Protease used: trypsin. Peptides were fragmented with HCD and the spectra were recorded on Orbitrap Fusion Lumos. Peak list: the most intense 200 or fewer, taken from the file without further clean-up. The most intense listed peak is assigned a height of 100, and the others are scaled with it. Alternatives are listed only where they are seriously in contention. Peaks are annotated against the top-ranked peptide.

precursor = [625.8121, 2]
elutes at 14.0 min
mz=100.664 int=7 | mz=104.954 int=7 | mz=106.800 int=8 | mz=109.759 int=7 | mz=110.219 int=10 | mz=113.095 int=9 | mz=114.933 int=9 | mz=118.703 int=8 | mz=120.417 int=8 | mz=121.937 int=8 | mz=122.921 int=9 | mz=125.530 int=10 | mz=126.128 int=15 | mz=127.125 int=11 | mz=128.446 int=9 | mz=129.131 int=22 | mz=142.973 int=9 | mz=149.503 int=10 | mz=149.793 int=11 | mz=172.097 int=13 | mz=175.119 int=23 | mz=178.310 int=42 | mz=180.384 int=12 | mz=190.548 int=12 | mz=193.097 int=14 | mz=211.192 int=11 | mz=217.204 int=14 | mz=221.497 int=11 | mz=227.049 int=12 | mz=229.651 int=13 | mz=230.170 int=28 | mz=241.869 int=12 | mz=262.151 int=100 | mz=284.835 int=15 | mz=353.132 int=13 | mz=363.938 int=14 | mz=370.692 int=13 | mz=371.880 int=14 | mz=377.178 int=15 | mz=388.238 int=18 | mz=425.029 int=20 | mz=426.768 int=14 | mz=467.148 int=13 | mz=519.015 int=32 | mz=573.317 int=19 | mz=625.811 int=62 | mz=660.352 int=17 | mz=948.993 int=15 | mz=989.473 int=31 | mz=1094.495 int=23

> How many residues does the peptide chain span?
The peptide is 10 residues long.

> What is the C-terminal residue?
The residue is arginine (R).

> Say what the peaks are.
ion	m/z
y1	175.119
y2	262.151
y3	377.178
b2	388.238
b4	573.317
b5	660.352
b8	989.473
parent++	625.811
intact tag	230.170
tag reporter	126.128
tag reporter	127.125
tag reporter	129.131

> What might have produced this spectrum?
- (tmt)-SANASVDDSR: 0.99

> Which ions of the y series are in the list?
y1, y2 and y3.

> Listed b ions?
b2, b4, b5 and b8.